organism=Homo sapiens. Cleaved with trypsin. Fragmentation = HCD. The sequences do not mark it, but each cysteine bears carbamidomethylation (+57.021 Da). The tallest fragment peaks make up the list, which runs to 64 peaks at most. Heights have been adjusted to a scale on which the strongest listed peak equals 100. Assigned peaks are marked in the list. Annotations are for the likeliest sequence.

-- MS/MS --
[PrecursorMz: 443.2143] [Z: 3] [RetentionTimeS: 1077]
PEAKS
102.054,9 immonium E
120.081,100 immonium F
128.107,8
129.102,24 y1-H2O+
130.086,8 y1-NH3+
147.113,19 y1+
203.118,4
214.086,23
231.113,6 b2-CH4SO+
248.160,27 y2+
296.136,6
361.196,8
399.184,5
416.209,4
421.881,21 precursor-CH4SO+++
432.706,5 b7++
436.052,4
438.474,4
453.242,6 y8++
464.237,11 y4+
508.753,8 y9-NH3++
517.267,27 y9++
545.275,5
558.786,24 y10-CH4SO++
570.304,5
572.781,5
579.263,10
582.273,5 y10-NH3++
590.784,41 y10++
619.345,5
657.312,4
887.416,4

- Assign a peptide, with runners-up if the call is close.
  FM(ox)QRGLDSETK
Match confidence: confident

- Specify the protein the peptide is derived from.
  M-phase phosphoprotein 6 (MPHOSPH6, Q99547), residues 18 to 28.